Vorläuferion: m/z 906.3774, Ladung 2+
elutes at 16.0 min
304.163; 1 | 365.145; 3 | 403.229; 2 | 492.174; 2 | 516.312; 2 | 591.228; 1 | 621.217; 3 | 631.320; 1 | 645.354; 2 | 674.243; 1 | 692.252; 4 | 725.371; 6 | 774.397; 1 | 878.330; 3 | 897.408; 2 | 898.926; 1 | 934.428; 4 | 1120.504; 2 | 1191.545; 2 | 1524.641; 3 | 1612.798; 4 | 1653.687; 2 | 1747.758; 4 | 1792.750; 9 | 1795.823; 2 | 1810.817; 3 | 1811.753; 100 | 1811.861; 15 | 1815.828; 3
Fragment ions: [(304.163, "y2"), (403.229, "y3"), (492.174, "b5"), (516.312, "y4"), (621.217, "b6"), (645.354, "y5"), (674.243, "b7-H2O"), (692.252, "b7"), (774.397, "y6"), (878.330, "b8"), (934.428, "y7"), (1120.504, "y8"), (1191.545, "y9"), (1524.641, "y12"), (1653.687, "y13"), (1811.753, "precursor")]
Interpretation: TGEGM(ox)EAWC(cam)EEIVER
Posterior probability: 99%
Mods: oxidation on M5 and carbamidomethylation on C9 | Chemical formula: C74H114N20O29S2 | Mass error: -5.5 ppm

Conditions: The sample analysed here came from Akkermansia muciniphila ATCC BAA-835. Sample conditions: strain: ATCC BAA-835; treatment: monoculture; medium: BHI base medium; material: cell pellet; time: 24 h. Enzyme: trypsin. MS/MS acquired on timsTOF Pro.